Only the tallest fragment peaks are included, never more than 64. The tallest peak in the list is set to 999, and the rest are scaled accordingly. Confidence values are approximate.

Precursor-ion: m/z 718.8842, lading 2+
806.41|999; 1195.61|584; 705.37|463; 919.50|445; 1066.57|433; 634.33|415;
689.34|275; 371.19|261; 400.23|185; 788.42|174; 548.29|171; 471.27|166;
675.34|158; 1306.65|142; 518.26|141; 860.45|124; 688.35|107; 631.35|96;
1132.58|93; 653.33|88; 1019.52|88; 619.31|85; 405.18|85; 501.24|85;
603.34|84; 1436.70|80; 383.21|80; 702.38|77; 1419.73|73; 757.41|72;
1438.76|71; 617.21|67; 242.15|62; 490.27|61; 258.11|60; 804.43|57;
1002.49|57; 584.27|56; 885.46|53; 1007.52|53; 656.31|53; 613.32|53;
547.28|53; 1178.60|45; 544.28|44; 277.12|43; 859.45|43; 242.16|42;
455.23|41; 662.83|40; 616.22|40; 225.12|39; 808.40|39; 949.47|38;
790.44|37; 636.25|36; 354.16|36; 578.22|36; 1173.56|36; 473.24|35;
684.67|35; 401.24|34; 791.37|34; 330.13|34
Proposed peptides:
* LQEFLTAYAPGAR (prob. 0.99)
Modified residues: none
Molecular formula: C66H101N17O19
Cleavages seen: 8 of 12
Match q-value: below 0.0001
Residues whose order the peaks leave open: L1-Q2, P10-R13
Ions assigned:
806.41|999 = y8; 1195.61|584 = y11; 705.37|463 = y7; 919.50|445 = y9; 1066.57|433 = y10; 634.33|415 = y6;
689.34|275 = n/a; 371.19|261 = b3; 400.23|185 = y4; 788.42|174 = n/a; 548.29|171 = n/a; 471.27|166 = y5;
675.34|158 = n/a; 1306.65|142 = y12-NH3; 518.26|141 = b4; 860.45|124 = n/a; 688.35|107 = n/a; 631.35|96 = b5;
1132.58|93 = n/a; 653.33|88 = y12-H2O++; 1019.52|88 = b9-H2O; 619.31|85 = n/a; 405.18|85 = internal-QEF; 501.24|85 = b4-NH3;
603.34|84 = n/a; 1436.70|80 = n/a; 383.21|80 = y4-NH3; 702.38|77 = n/a; 1419.73|73 = n/a; 757.41|72 = n/a;
1438.76|71 = n/a; 617.21|67 = n/a; 242.15|62 = b2; 490.27|61 = a4; 258.11|60 = internal-QE; 804.43|57 = n/a;
1002.49|57 = n/a; 584.27|56 = n/a; 885.46|53 = n/a; 1007.52|53 = n/a; 656.31|53 = n/a; 613.32|53 = n/a;
547.28|53 = n/a; 1178.60|45 = n/a; 544.28|44 = n/a; 277.12|43 = n/a; 859.45|43 = n/a; 242.16|42 = n/a;
455.23|41 = n/a; 662.83|40 = n/a; 616.22|40 = n/a; 225.12|39 = b2-NH3; 808.40|39 = n/a; 949.47|38 = b8-NH3;
790.44|37 = n/a; 636.25|36 = n/a; 354.16|36 = b3-NH3; 578.22|36 = n/a; 1173.56|36 = n/a; 473.24|35 = n/a;
684.67|35 = n/a; 401.24|34 = n/a; 791.37|34 = n/a; 330.13|34 = n/a

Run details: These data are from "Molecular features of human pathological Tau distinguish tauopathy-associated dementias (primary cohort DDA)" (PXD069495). Origin (species): Homo sapiens. Conditions of this sample: material: cerebral cortex; clinical group: chronic traumatic encephalopathy; extract: sarkosyl-insoluble fraction. Proteins were cut into peptides with trypsin. Instrument | timsTOF Pro.